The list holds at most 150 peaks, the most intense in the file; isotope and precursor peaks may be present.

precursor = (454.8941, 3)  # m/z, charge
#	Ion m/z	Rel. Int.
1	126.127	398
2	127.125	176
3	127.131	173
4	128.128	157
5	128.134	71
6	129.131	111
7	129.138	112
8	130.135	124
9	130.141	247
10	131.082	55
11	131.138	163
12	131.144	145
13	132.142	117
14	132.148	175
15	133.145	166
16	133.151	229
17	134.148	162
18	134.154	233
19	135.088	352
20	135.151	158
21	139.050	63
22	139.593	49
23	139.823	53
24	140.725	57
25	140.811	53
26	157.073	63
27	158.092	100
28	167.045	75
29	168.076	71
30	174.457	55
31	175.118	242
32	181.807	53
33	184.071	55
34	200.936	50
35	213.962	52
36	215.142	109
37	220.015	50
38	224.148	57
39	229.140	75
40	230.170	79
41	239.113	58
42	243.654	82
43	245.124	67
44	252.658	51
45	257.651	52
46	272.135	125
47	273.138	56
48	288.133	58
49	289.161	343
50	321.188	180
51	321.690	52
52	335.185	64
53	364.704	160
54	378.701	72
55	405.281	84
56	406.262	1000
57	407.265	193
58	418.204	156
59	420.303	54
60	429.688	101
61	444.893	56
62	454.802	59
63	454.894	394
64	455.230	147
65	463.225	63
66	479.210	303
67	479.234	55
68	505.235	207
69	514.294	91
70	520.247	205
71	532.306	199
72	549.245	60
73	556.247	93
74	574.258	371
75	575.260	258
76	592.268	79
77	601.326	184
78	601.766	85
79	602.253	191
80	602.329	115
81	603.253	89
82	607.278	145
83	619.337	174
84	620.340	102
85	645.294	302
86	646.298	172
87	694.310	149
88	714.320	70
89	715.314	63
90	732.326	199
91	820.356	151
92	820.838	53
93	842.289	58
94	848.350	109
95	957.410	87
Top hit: (tmtpro)-THS(-h2o)GSSGGSGSR
Match probability: 85%
Also possible: other 15%
Modified residues: a TMTpro tag on the N-terminus and dehydration on S3 | Molecular formula: C47[13C]7H88N18[15N]2O21 | Calculated mass: 1361.6608 Da | Error: -0.3 ppm | Intensity explained: 50% | Cleavages seen: 8 of 11 | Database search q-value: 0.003 | From protein: Abl interactor 1 (ABI1, Q8IZP0) | Location: 238-249 | Organism: Homo sapiens | Measured neutral mass: 1361.660 Da | Order not shown by the fragments: S3-G4, S9-S11
Assigned peaks: 126.127 [reporter], 127.125 [reporter], 127.131 [reporter], 128.128 [reporter], 128.134 [reporter], 129.131 [reporter], 129.138 [reporter], 130.135 [reporter], 130.141 [reporter], 131.138 [reporter], 131.144 [reporter], 132.142 [reporter], 132.148 [reporter], 133.145 [reporter], 133.151 [reporter], 134.148 [reporter], 134.154 [reporter], 135.151 [reporter], 158.092 [y(1)-NH3], 175.118 [y(1)], 245.124 [y(2)-NH3], 335.185 [b(4)(2+)], 378.701 [b(5)(2+)], 406.262 [b(1)], 407.265 [b(1)+i], 454.894 [p(3+)], 455.230 [p(3+)+i], 463.225 [y(5)], 479.210 [y(11)(2+)], 479.234 [b(8)(2+)], 520.247 [y(6)], 607.278 [y(7)], 694.310 [y(8)], 820.356 [y(10)], 957.410 [y(11)]

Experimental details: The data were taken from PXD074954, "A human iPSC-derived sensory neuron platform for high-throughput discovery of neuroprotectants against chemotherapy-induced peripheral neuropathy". Source organism: Homo sapiens. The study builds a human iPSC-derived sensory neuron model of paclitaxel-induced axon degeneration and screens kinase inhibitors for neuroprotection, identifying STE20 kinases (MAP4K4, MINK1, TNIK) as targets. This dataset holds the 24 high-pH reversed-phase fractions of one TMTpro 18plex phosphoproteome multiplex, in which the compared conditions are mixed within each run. Sample conditions: run type: fraction series; extract: Fe-NTA phosphopeptide enrichment; fraction: 19. Proteolysis: trypsin. The fragmentation method was HCD, and the measurements were made on Orbitrap Ascend.